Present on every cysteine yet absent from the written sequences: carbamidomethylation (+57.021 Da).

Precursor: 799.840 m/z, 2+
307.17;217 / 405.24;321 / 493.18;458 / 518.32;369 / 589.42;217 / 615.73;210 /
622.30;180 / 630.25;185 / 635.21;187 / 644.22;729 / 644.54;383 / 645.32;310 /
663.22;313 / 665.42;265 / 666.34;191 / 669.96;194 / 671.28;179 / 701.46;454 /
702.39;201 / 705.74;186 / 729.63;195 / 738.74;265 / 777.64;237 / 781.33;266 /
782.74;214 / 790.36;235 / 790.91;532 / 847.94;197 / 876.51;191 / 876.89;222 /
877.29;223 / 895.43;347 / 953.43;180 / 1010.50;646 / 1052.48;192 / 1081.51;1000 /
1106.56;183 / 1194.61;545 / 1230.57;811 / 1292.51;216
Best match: DAAM[+15.9949]IADSWESVCK (0.99)
Elemental formula: C66H103N17O25S2 | Explained intensity: 45% | Backbone bonds with an ion: 8 of 13 | From protein: Clathrin light chain (AB1Y20_006452, A0AB34IZU8) | Protein's organism: Prymnesium parvum
Assignments:
307.17	y(2)
405.24	b(4)
493.18	y(4)
518.32	b(5)
589.42	b(6)
622.30	y(5)
671.28	y(11)^2
790.36	y(6)-H2O
790.91	parent-H2O^2
895.43	y(7)
1010.50	y(8)
1081.51	y(9)
1106.56	b(10)
1194.61	y(10)
1292.51	b(12)

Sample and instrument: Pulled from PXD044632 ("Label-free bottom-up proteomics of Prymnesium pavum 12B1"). Species of origin: Prymnesium parvum. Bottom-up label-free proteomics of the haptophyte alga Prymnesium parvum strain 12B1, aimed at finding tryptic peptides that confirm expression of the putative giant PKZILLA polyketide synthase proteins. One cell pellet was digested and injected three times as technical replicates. The sample: strain: 12B1; material: lyophilized cell pellet; extract: tryptic peptides (urea/SDS lysate). Digestion: trypsin. MS/MS on Orbitrap Fusion, fragmentation by CID. Fragment tolerance: 0.5 m/z.